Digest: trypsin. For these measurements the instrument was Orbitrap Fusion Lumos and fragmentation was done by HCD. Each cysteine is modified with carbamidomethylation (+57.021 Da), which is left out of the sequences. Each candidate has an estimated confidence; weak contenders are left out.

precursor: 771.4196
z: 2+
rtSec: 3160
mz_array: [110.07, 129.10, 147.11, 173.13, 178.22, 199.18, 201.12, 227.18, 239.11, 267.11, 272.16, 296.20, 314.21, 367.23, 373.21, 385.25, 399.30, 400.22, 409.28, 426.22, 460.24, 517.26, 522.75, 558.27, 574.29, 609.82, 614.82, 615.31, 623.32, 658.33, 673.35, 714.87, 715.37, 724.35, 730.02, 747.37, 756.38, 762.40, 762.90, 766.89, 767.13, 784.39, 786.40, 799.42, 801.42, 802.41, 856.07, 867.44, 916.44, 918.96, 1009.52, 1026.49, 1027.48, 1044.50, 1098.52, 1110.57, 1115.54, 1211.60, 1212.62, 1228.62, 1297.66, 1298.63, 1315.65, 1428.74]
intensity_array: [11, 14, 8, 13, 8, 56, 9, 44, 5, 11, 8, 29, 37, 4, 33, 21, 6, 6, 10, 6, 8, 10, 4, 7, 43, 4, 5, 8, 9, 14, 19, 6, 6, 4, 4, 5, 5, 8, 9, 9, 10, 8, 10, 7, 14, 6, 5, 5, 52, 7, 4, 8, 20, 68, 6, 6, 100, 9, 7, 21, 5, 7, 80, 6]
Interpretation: ILSLAQDQVGGSPEK
ID confidence: 90%
Modified residues: none
Formula: C66H112N18O24
Precursor mass error: +9.7 ppm
Order not fixed by the main ion series: P13-E14
Fragment matches: y1-H2O (129.10), y1 (147.11), internal LS-CO (173.13), a2 (199.18), internal LS (201.12), b2 (227.18), internal SLA (272.16), b3-H2O (296.20), b3 (314.21), y3 (373.21), internal LSLA (385.25), internal SLAQ (400.22), b4-H2O (409.28), y4 (460.24), y5 (517.26), y10++ (522.75), y11++ (558.27), y6 (574.29), y12++ (614.82), y13++ (658.33), y7 (673.35), y14++ (714.87), y14++ 13C (715.37), parent-H2O++ (762.40), parent-NH3++ (762.90), y8-NH3 (784.39), y8 (801.42), y9 (916.44), y10-H2O (1026.49), y10-NH3 (1027.48), y10 (1044.50), y11 (1115.54), y12-NH3 (1211.60), y12 (1228.62), y13-NH3 (1298.63), y13 (1315.65), y14 (1428.74)